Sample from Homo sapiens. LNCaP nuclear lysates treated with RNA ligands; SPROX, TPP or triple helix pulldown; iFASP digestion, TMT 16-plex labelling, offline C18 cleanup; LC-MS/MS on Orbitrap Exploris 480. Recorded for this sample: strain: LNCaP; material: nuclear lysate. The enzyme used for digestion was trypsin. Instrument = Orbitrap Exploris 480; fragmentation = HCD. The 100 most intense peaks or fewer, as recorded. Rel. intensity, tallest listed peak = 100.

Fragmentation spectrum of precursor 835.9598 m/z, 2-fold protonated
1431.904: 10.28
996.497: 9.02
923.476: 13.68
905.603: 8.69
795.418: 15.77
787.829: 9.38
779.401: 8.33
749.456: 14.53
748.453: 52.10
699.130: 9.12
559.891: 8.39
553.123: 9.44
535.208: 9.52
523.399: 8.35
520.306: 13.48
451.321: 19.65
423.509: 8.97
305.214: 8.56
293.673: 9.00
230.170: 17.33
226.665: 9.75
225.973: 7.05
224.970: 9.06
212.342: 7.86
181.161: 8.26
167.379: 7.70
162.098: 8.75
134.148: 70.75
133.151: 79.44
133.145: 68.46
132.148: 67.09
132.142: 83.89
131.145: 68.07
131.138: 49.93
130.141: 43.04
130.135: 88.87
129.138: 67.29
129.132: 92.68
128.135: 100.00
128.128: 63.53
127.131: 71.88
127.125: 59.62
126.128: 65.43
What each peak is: 451.321 [y1 +K(tmtpro)], 748.453 [y4 +PAE], 520.306 [b2 +(tmtpro)-SQ], 795.418 [b5 +SST], 923.476 [b6 +Q], 305.214 [whole tag], 126.128 [reporter ion], 127.125 [reporter ion], 127.131 [reporter ion], 128.128 [reporter ion], 128.135 [reporter ion], 129.132 [reporter ion], 129.138 [reporter ion], 130.135 [reporter ion], 130.141 [reporter ion], 131.138 [reporter ion], 131.145 [reporter ion], 132.142 [reporter ion], 132.148 [reporter ion], 133.145 [reporter ion], 133.151 [reporter ion], 134.148 [reporter ion], 749.456 [y4 iso1]
Putative peptide: (tmtpro)-SQSSTQPAEK(tmtpro)
Probability correct: 0.75